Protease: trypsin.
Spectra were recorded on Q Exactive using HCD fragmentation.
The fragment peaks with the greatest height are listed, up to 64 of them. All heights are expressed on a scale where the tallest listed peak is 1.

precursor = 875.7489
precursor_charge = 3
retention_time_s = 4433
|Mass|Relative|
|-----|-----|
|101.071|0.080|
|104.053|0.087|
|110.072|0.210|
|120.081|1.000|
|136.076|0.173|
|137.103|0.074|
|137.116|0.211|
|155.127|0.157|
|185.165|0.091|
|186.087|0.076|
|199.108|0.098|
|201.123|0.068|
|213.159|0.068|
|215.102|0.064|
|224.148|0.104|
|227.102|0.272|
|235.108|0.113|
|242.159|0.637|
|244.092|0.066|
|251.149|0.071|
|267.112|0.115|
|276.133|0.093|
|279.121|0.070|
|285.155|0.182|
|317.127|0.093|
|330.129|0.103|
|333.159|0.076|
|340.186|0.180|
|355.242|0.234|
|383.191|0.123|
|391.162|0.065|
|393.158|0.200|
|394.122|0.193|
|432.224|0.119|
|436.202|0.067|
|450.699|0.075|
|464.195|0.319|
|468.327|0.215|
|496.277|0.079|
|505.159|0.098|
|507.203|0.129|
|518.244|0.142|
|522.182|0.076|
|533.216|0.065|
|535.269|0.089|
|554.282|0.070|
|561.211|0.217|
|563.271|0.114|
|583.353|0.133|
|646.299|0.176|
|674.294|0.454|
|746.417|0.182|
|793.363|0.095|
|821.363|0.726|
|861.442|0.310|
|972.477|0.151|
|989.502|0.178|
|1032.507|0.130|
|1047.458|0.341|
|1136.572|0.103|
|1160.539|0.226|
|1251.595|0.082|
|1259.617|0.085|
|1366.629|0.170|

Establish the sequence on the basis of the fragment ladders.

Precursor m/z 875.7489, charge 3+, neutral mass 2624.225 Da.

y series | from C-terminus | start H2O + H+ (19.018):
y1 155.127: +136.109 = K(+8.01)
y2 242.159: +87.032 = S
y3 355.242: +113.083 = L/I
y4 468.327: +113.085 = L/I
y5 583.353: +115.026 = D
y6 746.417: +163.064 = Y
y7 861.442: +115.025 = D
y8 989.502: +128.060 = Q
y9 1136.572: +147.070 = F
y10 1251.595: +115.023 = D
y11 1366.629: +115.034 = D
From the final y ion to the whole peptide (MH+): 1258.60 = a stretch of undetermined residues

b-ion series, N-terminus onward, starting at 1.007 (a proton):
b(n) 561.211: +560.204 = a stretch of undetermined residues
b(n) 674.294: +113.083 = L/I
b(n) 821.363: +147.069 = F
b(n) 1047.458: +226.095 = a mass that would fit E + P
b(n) 1160.539: +113.081 = L/I
b(n) 1259.617: +99.078 = V

What the steps support is [560.204]LF[226.095]LVDDFQDYDLLSK(+8.01); they leave the rest open. L is written for L/I.

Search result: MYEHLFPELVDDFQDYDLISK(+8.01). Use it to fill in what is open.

MYEH accounts for the 560.204 gap (calc. 560.205).
PE accounts for the 226.095 gap (calc. 226.095).
Its calculated mass is 2624.224 Da, and the precursor gives 2624.225.

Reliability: 99%
Interpreted peaks: 155.13 = y1, 242.16 = y2, 355.24 = y3, 468.33 = y4, 583.35 = y5, 746.42 = y6, 861.44 = y7, 989.50 = y8, 1136.57 = y9, 1251.60 = y10, 1366.63 = y11, 561.21 = b4, 674.29 = b5, 821.36 = b6, 1047.46 = b8, 1160.54 = b9, 1259.62 = b10, 137.12 = y1-H2O, 224.15 = y2-H2O, 972.48 = y8-NH3, 533.22 = a4, 646.30 = a5, 793.36 = a6, 185.17 = internal LV-CO, 199.11 = internal PE-CO, 201.12 = internal IS, 213.16 = internal LV, 215.10 = internal VD, 227.10 = internal PE, 244.09 = internal QD, 251.15 = internal HL, 276.13 = internal FQ, 330.13 = internal VDD, 340.19 = internal PEL, 391.16 = internal DFQ, 394.12 = internal DYD, 522.18 = internal QDYD, 554.28 = internal PELVD, 101.07 = Q immonium, 104.05 = M immonium, 110.07 = H immonium, 120.08 = F immonium, 136.08 = Y immonium